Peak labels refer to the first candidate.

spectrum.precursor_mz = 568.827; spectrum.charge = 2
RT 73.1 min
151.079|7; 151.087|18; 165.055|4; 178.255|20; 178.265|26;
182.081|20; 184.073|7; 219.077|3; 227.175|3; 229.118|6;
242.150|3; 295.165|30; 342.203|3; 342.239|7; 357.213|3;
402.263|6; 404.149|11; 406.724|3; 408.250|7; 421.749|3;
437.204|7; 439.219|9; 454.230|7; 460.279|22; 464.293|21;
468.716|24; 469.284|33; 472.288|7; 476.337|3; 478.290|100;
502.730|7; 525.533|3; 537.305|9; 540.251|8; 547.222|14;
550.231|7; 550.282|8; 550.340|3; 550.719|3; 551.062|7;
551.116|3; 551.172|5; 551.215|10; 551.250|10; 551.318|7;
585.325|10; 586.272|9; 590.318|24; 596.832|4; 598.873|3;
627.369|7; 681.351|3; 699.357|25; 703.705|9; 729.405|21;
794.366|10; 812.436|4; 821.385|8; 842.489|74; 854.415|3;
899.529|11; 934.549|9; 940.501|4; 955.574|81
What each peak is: 182.081 -> y1, 227.175 -> int LL, 295.165 -> y2, 408.250 -> y3, 421.749 -> b7++, 469.284 -> b8-H2O++, 472.288 -> b4, 478.290 -> b8++, 729.405 -> b6, 842.489 -> b7, 934.549 -> y7, 955.574 -> b8
Likeliest peptide: TTLRWALLY (0.99)
Modified residues: none | Molecular formula: C55H85N13O13 | Calculated monoisotopic mass: 1135.6390 Da | Matched intensity: 46% | Source protein: Cytochrome P450 2J2 (CYP2J2, P51589)

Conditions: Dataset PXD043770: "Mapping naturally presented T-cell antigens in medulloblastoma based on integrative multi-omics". The sample under study is from Homo sapiens. Sample details: material: brain tumor tissue; clinical group: medulloblastoma; extract: HLA class I immunoprecipitation (W6/32). No protease was used to prepare these peptides. Instrument: Orbitrap Fusion Lumos (fragmentation by CID).